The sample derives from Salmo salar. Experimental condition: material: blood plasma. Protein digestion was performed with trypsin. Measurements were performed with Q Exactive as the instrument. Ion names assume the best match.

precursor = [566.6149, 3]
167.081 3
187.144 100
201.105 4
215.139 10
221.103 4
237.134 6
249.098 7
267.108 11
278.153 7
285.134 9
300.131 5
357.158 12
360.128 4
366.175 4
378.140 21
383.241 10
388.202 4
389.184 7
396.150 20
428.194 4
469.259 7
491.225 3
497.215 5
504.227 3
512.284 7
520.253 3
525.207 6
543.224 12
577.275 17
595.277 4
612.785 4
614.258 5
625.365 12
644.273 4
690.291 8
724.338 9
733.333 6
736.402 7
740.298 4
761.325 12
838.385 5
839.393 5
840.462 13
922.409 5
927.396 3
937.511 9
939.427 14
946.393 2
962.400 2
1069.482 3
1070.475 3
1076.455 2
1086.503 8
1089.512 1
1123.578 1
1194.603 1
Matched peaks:
383.241  y3 +HVK
512.284  y4 +E
625.365  y5 +L
840.462  y7 +SQ
937.511  y8 +P
469.259  y8++
1123.578  y10 +DA
1194.603  y11 +A
504.227  b4
690.291  b6 +AD
761.325  b7 +A
736.402  y6-NH3
927.396  b9-H2O
733.333  a7
Sequences that fit: {"FPMQADAPSQLEHVK": 0.99}
Elemental formula: C75H116N20O23S
Theoretical neutral mass: 1696.8243 Da
Share of listed intensity explained: 21%
Bonds covered: 8 of 14
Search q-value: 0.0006
Neutral mass: 1696.823 Da
Stretches of unproven order: F1-Q4, S9-Q10, H13-K15